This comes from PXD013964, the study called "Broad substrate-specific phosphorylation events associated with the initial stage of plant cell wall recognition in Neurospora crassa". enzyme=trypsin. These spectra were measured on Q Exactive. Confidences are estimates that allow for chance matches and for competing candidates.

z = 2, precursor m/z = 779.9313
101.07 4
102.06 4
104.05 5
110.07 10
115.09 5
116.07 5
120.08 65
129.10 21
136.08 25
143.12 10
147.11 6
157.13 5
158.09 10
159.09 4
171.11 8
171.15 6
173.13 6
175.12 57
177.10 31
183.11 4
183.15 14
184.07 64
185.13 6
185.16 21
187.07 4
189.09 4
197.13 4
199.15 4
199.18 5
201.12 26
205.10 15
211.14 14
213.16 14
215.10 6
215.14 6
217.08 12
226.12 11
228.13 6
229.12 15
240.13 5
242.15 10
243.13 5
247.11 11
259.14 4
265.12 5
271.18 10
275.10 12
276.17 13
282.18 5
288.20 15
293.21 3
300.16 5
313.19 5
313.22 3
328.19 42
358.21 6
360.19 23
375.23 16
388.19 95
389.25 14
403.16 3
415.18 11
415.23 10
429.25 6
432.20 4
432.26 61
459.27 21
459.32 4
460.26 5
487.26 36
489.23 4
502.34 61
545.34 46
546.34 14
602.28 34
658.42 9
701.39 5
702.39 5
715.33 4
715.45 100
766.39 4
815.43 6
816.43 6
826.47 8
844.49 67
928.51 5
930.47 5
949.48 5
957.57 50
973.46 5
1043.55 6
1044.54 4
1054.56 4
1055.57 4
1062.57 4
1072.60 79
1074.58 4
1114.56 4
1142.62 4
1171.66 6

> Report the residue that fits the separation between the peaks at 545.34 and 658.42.
Subtraction gives 113.08, which matches the residue mass of leucine or isoleucine (L/I) (113.08).

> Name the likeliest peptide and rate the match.
(pyro)-QYLVDLEGLLGSLR (prob. 99%)

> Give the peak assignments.
y7 715.45, b3 388.19, y10 1072.60, y8 844.49, y4 432.26, y1 175.12, y9 957.57, y5 545.34, int. LVD 328.19, b4 487.26, b5 602.28, int. SL 201.12, Y immonium 136.08, a3 360.19, int. LV-CO 185.16, y3 375.23, int. DL 229.12, y2 288.20, int. LV 213.16, b2 275.10, a2 247.11, int. DLEG 415.18, y2-NH3 271.18, y1-NH3 158.09, int. GL-CO 143.12, y4-NH3 415.23, y6 658.42, y8-H2O 826.47, int. GL 171.11, int. SL-CO 173.13, y3-NH3 358.21, int. VD 215.10, int. LE-CO 215.14, int. LE 243.13, int. LEG 300.16, E immonium 102.06, y10-NH3 1055.57, Q immonium 101.07, int. SL-H2O 183.11, int. EG 187.07

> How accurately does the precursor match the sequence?
The m/z calculates to 779.9274, so the error is +5.0 ppm.